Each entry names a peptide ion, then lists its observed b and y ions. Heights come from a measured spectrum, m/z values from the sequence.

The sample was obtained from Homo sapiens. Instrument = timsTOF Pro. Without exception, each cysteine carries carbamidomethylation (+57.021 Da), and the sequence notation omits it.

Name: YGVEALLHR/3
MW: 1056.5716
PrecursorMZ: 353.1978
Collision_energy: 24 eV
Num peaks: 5
312.178 32 y2
425.262 100 y3
538.346 93 y4
609.383 28 y5
738.426 78 y6

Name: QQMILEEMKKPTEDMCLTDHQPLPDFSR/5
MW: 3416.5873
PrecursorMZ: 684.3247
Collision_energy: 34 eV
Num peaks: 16
262.151 19 y2
388.165 36 b3
409.219 33 y3
501.249 15 b4
524.246 21 y4
548.780 44 y9++
614.333 42 b5
621.299 68 y5
656.818 33 y11++
713.360 44 y12++
793.375 42 y13++
793.899 41 b13++
831.436 100 y7
959.495 9 y8
1031.454 10 y17++
1211.580 8 y10

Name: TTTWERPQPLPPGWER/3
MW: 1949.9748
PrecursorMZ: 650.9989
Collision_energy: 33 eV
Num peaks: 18
371.188 34 y6++
500.746 50 b8++
547.262 38 y4
549.272 70 b9++
644.315 50 y5
666.862 36 y11++
731.378 43 b13++
731.383 29 y12++
741.368 100 y6
775.373 24 b6
824.418 38 b14++
824.423 60 y13++
854.452 34 y7
874.947 97 y14++
925.471 42 y15++
951.505 23 y8
1000.485 38 b8
1176.616 12 y10

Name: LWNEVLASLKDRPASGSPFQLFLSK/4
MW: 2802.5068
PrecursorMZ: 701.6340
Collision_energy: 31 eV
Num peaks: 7
300.171 59 b2
414.214 100 b3
607.381 42 y5
755.409 42 b6
913.478 61 b8
989.541 35 y18++
1025.060 72 y19++

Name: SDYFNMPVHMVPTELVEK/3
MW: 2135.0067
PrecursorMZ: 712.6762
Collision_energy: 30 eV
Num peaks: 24
276.155 49 y2
366.130 34 b3
408.229 53 y7++
488.308 85 y4
591.813 58 y10++
611.755 44 b10++
617.350 33 y5
627.241 42 b5
661.289 29 b11++
689.874 46 y12++
718.398 39 y6
755.394 47 y13++
758.281 29 b6
812.415 53 y14++
815.451 31 y7
885.950 100 y15++
914.519 36 y8
954.403 44 b8
967.481 56 y16++
995.458 15 b17++
1024.995 33 y17++
1045.560 44 y9
1321.570 31 b11
1509.780 58 y13

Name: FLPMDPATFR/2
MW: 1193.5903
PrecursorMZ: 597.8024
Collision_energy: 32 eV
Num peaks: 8
322.187 9 y2
423.235 12 y3
494.272 2 y4
591.325 100 y5
706.352 35 y6
837.392 24 y7
934.445 19 y8
1047.529 25 y9

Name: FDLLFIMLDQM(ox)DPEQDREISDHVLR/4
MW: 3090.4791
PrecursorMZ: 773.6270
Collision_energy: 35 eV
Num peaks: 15
263.103 39 b2
376.187 61 b3
489.271 100 b4
524.330 37 y4
636.339 31 b5
726.389 47 y6
748.876 29 y12++
749.423 16 b6
797.403 47 y13++
839.473 36 y7
854.916 39 y14++
928.434 36 y15++
992.463 50 y16++
1049.977 41 y17++
1106.519 7 y18++

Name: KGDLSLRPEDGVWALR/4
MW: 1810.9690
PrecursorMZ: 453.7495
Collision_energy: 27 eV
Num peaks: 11
273.163 92 y4++
359.240 67 y3
498.777 75 b9++
545.319 100 y4
556.291 92 b10++
584.801 60 b11++
614.351 60 b6
634.336 19 b12++
701.409 42 y6
770.452 38 b7
1111.574 9 b10

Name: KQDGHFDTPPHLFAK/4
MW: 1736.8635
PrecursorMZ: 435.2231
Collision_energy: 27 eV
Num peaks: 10
365.218 39 y3
414.685 100 b7++
429.209 27 b4
465.209 67 b8++
478.302 58 y4
562.262 61 b10++
566.268 79 b5
615.361 47 y5
712.414 65 y6
809.467 34 y7

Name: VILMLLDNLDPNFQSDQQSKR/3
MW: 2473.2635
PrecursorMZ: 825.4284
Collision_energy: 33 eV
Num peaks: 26
213.160 89 b2
326.244 100 b3
381.199 45 y6++
390.246 38 y3
457.284 10 b4
488.744 42 y8++
570.368 85 b5
646.363 46 y5
667.826 66 y11++
683.452 44 b6
725.339 51 y12++
761.390 24 y6
781.882 45 y13++
798.479 40 b7
838.903 38 y14++
848.422 32 y7
896.416 44 y15++
912.522 26 b8
952.958 51 y16++
976.481 17 y8
1009.500 31 y17++
1025.606 10 b9
1075.021 51 y18++
1123.549 39 y9
1131.563 49 y19++
1334.645 7 y11

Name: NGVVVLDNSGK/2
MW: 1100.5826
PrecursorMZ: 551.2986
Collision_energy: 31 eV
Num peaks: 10
271.140 29 b3
291.166 49 y3
370.208 37 b4
405.209 38 y4
520.236 53 y5
633.320 100 y6
732.389 51 y7
831.457 81 y8
930.525 29 y9
987.547 30 y10

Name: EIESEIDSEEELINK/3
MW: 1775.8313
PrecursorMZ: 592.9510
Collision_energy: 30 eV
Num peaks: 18
243.134 31 b2
261.156 66 y2
372.177 66 b3
374.240 67 y3
459.209 73 b4
481.245 82 y8++
487.324 69 y4
588.251 100 b5
616.366 36 y5
701.335 44 b6
745.409 27 y6
767.860 81 y13++
816.362 74 b7
874.452 28 y7
961.484 39 y8
1032.437 21 b9
1076.511 42 y9
1161.479 41 b10

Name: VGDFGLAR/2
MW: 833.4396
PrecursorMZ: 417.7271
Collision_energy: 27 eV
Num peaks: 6
359.240 43 y3
416.262 63 y4
563.330 100 y5
589.298 41 b6
678.357 59 y6
735.378 85 y7

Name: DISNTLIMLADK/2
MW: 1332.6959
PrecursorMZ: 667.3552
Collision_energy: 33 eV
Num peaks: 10
229.118 36 b2
262.140 100 y2
333.177 61 y3
531.241 26 b5
577.301 49 y5
690.385 34 y6
803.470 52 y7
904.517 31 y8
1018.560 29 y9
1105.592 53 y10